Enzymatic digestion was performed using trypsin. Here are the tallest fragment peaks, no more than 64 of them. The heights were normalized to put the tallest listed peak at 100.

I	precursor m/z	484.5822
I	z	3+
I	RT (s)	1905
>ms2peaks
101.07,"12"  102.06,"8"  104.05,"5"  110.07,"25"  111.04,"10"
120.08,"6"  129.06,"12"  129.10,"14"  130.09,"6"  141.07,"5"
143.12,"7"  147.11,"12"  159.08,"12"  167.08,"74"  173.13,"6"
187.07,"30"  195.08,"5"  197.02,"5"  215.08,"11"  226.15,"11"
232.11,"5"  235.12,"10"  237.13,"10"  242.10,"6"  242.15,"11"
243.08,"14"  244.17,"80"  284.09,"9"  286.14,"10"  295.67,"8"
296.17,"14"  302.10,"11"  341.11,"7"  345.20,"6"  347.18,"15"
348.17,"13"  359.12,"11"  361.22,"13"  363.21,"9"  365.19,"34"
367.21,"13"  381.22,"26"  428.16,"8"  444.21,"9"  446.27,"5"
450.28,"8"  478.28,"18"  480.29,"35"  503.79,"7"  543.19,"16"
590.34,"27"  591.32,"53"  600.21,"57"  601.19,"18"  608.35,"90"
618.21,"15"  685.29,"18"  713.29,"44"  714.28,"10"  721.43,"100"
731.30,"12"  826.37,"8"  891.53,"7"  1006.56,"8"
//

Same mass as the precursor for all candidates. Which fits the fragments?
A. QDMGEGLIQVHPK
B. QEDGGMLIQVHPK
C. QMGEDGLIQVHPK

C
Matched b and y ions by option: 11 for A, 9 for B and 13 for C.

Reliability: 99%
Fragment annotation: 721.43 is y6 | 608.35 is y5 | 244.17 is y2 | 600.21 is b6-H2O | 591.32 is y5-NH3 | 713.29 is b7-H2O | 480.29 is y4 | 365.19 is internal QVH | 187.07 is internal GE | 381.22 is y3 | 110.07 is Imm-H | 601.19 is b6-NH3 | 478.28 is internal IQVH | 543.19 is b5-H2O | 618.21 is b6 | 243.08 is b2-NH3 | 296.17 is y5-NH3^2 | 129.10 is y1-H2O | 361.22 is y6^2 | 147.11 is y1 | 159.08 is internal GE-CO | 101.07 is a1 | 731.30 is b7 | 226.15 is y2-H2O | 302.10 is internal GED | 359.12 is internal GEDG | 242.15 is internal IQ | 286.14 is internal DGL | 235.12 is internal HP | 237.13 is internal VH | 284.09 is internal GED-H2O | 363.21 is y3-H2O | 428.16 is b4-H2O | 1006.56 is y9 | 826.37 is b8-H2O | 102.06 is Imm-E | 503.79 is y9^2 | 891.53 is y8 | 242.10 is b2-H2O | 130.09 is y1-NH3 | 232.11 is a2 | 446.27 is y8^2 | 104.05 is Imm-M